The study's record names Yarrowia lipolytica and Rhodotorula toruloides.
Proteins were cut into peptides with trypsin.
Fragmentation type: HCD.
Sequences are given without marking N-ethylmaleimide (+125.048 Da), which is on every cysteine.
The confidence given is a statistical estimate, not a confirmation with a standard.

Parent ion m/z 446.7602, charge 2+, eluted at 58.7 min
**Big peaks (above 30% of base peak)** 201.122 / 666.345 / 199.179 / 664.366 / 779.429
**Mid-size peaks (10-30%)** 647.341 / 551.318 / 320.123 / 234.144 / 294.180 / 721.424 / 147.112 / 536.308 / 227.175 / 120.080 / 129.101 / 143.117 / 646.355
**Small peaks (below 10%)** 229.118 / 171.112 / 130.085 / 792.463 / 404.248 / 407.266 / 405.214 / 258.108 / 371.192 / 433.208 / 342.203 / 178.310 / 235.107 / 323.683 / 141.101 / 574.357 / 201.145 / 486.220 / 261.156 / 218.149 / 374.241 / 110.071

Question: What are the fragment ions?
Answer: {"147.11": "y1", "234.14": "y2", "404.25": "y4", "551.32": "y5", "666.35": "y6", "779.43": "y7", "227.18": "b2", "342.20": "b3", "129.10": "y1-H2O", "130.09": "y1-NH3", "199.18": "a2", "201.12": "internal-IS", "229.12": "internal-ID", "320.12": "internal-DFG", "433.21": "internal-IDFG", "120.08": "immonium F"}

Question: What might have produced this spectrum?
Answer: LIDFGISK - 99%
Likely interfering peptide: VAFSLLNK (2+, m/z 446.27): b2 171.11, y2 261.16, y3 374.24, b4 405.21, y5 574.36, y6 721.42, y7 792.46